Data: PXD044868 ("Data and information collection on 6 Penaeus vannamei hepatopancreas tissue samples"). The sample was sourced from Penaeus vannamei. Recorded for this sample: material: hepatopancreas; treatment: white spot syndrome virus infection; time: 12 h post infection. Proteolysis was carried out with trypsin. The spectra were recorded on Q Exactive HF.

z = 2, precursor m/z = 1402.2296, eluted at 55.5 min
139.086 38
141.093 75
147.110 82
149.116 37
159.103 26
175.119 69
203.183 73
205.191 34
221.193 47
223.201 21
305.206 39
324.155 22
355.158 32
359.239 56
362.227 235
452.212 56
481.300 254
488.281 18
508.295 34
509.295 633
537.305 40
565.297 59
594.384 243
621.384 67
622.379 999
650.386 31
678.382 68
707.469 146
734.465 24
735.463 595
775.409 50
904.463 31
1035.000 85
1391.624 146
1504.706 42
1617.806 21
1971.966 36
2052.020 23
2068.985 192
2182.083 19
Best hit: (itraq8)-GFLLPPEQILPTC(cam)EETWEAIR, 99%
PTMs: an iTRAQ 8-plex tag on the N-terminus and carbamidomethylation on C13 | Chemical formula: C121[13C]7H199N30[15N]O37S | Monoisotopic mass: 2802.4569 Da | Share of listed intensity explained: 81% | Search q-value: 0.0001 | Protein match: Carboxypeptidase B (C7M84_014289, A0A423STW6) | Residues: 136-156 | Species: Penaeus vannamei | Specificity: one end was not made by the enzyme | Order not shown by the fragments: G1-F2, P6-Q8, P11-E14, T16-W17, A19-I20
Marked peaks:
| m/z | ion |
|---|---|
| 175.119 | y1 |
| 324.155 | int(PPE) |
| 355.158 | int(PEQ) |
| 359.239 | y3 |
| 452.212 | int(PPEQ) |
| 481.300 | a2 |
| 488.281 | y4 |
| 509.295 | b2 |
| 565.297 | int(PPEQI) |
| 594.384 | a3 |
| 622.379 | b3 |
| 678.382 | int(PPEQIL) |
| 707.469 | a4 |
| 735.463 | b4 |
| 775.409 | y6 |
| 904.463 | y7 |
| 1035.000 | y17 2+ |
| 1391.624 | y11 |
| 1504.706 | y12 |
| 1617.806 | y13 |
| 1971.966 | y16 |
| 2068.985 | y17 |
| 2182.083 | y18 |